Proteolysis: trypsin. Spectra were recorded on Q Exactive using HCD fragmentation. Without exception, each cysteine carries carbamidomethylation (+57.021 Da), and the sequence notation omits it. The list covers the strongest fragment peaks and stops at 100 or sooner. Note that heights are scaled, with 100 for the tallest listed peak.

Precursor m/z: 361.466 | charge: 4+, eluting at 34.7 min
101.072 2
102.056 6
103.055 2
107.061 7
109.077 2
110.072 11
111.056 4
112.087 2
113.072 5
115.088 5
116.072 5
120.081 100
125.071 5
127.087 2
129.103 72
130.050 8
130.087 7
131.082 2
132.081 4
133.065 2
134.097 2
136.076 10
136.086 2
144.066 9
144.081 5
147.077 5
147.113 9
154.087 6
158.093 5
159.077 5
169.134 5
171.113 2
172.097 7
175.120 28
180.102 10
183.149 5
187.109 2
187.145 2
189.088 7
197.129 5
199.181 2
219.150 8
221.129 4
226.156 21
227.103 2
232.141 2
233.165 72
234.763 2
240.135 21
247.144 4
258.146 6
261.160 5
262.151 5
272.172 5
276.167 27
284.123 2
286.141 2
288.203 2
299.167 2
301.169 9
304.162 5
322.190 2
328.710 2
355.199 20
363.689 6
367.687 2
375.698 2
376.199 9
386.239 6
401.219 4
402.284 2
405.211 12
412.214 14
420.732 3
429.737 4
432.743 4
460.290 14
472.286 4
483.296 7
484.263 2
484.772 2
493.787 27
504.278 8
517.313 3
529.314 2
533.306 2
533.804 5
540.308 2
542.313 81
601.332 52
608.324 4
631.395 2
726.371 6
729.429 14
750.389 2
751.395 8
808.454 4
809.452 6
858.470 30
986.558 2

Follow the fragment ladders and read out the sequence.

Precursor: m/z 361.466; charge: 4+; neutral mass: 1441.835 Da.

The y ions, taken from the C-terminus, build up from water plus a proton (19.018):
y1 175.120: +156.102 = R
y2 276.167: +101.047 = T
y3 405.211: +129.044 = E
y4 504.278: +99.067 = V
y5 601.332: +97.054 = P
y6 729.429: +128.097 = K
y7 858.470: +129.041 = E
y8 986.558: +128.088 = K
From the end of the y ladder to the whole peptide (MH+): 456.28 = an unresolved gap

Reading, N- to C-terminus: [456.28 Da]KEKPVETR (unresolved stretches are given as masses).

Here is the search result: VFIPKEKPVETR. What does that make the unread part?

The gap of 456.28 is VFIP, calculated 456.274.
Total: 1441.829 Da calculated, 1441.835 Da from the precursor.

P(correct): 99%
Fragment ions:
- 102.056: Imm-E
- 112.087: Imm-R-NH3
- 120.081: Imm-F
- 158.093: y1-NH3
- 169.134: int PV-CO
- 175.120: y1
- 197.129: int PV
- 219.150: a2
- 226.156: int PK
- 233.165: int FI-CO
- 240.135: int KE-H2O
- 247.144: b2
- 258.146: int KE
- 261.160: int FI
- 276.167: y2
- 301.169: y5++
- 355.199: int PKE
- 386.239: int KEK
- 405.211: y3
- 420.732: y7-H2O++
- 429.737: y7++
- 483.296: int PKEK
- 493.787: y8++
- 504.278: y4
- 533.306: y9-H2O++
- 533.804: y9-NH3++
- 542.313: y9++
- 601.332: y5
- 729.429: y6
- 858.470: y7
- 986.558: y8